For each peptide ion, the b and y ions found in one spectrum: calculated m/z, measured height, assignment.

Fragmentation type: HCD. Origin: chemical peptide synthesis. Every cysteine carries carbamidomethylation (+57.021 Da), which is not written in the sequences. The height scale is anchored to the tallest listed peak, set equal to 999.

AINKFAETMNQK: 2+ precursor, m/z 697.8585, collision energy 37
- 147.113:514 y1
- 185.128:779 b2
- 275.171:283 y2
- 299.171:306 b3
- 389.214:725 y3
- 427.266:74 b4
- 520.255:362 y4
- 574.335:395 b5
- 621.302:638 y5
- 645.372:57 b6
- 750.345:350 y6
- 774.414:56 b7
- 821.382:999 y7
- 875.462:47 b8
- 968.451:994 y8
- 1096.546:173 y9
- 1210.589:176 y10

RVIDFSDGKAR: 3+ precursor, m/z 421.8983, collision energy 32
- 175.119:81 y1
- 187.629:13 y3(2+)
- 216.140:194 y4(2+)
- 242.648:6 b4(2+)
- 246.156:178 y2
- 256.177:75 b2
- 273.653:56 y5(2+)
- 317.169:70 y6(2+)
- 359.698:10 b6(2+)
- 369.261:123 b3
- 374.251:53 y3
- 390.704:39 y7(2+)
- 431.272:429 y4
- 448.217:7 y8(2+)
- 484.288:999 b4
- 545.288:4 b10(2+)
- 546.299:337 y5
- 554.293:7 y10(2+)
- 631.356:231 b5
- 633.331:281 y6
- 718.388:38 b6
- 780.400:27 y7
- 833.415:90 b7
- 890.437:14 b8
- 895.427:14 y8
- 1008.511:7 y9

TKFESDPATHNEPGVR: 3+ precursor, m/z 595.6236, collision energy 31
- 175.119:112 y1
- 230.150:483 b2
- 377.218:154 b3
- 404.707:135 y7(2+)
- 428.262:368 y4
- 455.230:113 y8(2+)
- 539.275:999 y10(2+)
- 557.304:67 y5
- 596.789:913 y11(2+)
- 640.305:186 y12(2+)
- 671.347:245 y6
- 704.826:329 y13(2+)
- 708.320:210 b6
- 778.360:777 y14(2+)
- 808.406:158 y7
- 1077.544:92 y10

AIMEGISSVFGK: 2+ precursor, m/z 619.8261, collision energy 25
- 147.113:17 y1
- 185.128:655 b2
- 204.134:140 y2
- 316.169:212 b3
- 351.203:193 y3
- 369.213:6 y7(2+)
- 397.724:2 y8(2+)
- 445.212:137 b4
- 450.271:47 y4
- 462.245:11 y9(2+)
- 502.233:107 b5
- 527.766:902 y10(2+)
- 537.303:125 y5
- 584.308:55 y11(2+)
- 615.317:71 b6
- 624.335:550 y6
- 702.349:26 b7
- 737.419:163 y7
- 789.381:5 b8
- 794.441:999 y8
- 888.450:8 b9
- 923.483:715 y9
- 1035.518:12 b10
- 1054.524:985 y10
- 1092.539:2 b11
- 1167.608:4 y11

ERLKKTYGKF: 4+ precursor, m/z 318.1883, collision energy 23
- 166.086:84 y1
- 257.637:52 y4(2+)
- 286.151:32 b2
- 294.181:30 y2
- 307.184:129 b7(3+)
- 328.216:200 b5(2+)
- 351.203:310 y3
- 368.889:999 b9(3+)
- 372.208:54 y6(2+)
- 380.901:39 y9(3+)
- 436.255:58 y7(2+)
- 488.782:87 b8(2+)
- 514.266:116 y4
- 527.330:32 b4